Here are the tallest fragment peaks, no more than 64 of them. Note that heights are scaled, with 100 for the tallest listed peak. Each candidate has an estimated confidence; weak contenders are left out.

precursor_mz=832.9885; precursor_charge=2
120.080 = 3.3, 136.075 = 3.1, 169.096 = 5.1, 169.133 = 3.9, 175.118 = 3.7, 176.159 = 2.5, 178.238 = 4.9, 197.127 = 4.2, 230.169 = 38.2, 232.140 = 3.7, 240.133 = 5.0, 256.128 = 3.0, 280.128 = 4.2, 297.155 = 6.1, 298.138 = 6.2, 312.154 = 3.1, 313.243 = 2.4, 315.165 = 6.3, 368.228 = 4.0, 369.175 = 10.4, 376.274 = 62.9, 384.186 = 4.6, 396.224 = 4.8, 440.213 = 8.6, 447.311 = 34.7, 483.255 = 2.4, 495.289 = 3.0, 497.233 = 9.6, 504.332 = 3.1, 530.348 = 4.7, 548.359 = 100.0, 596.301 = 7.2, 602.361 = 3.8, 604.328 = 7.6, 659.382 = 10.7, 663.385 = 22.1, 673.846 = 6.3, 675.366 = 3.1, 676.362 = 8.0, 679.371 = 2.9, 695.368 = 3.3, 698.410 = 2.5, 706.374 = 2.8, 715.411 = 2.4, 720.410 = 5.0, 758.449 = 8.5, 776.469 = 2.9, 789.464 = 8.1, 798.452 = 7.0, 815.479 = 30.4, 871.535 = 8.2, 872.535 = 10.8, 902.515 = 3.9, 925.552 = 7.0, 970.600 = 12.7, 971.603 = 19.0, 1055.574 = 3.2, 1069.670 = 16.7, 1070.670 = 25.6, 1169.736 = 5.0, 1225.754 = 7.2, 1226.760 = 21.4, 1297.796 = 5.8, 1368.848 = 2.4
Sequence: [Acetyl]-ASPAAGVVVIVGSGLIGR
Probability: 99%
Formula: C74H129N21O22; Error: +0.2 ppm; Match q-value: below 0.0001; Organism: Felis catus; Precursor neutral mass: 1663.962 Da; Residues the ladder does not order: S2-P3, S13-I16
Fragment ions: y1 at 175.12, y2 at 232.14, b3-H2O at 280.13, b3 at 298.14, b4 at 369.18, b5 at 440.21, b6 at 497.23, b7 at 596.30, y6 at 602.36, y7 at 659.38, b8 at 695.37, y8 at 758.45, y17++ at 776.47, y9 at 871.54, y10 at 970.60, y11 at 1069.67, y13 at 1225.75

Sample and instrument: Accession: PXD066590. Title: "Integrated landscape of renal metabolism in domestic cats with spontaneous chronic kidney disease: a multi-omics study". The sample was sourced from Felis catus. The sample: material: kidney cortex. The enzyme used for digestion was trypsin. Spectra from Orbitrap Fusion Lumos.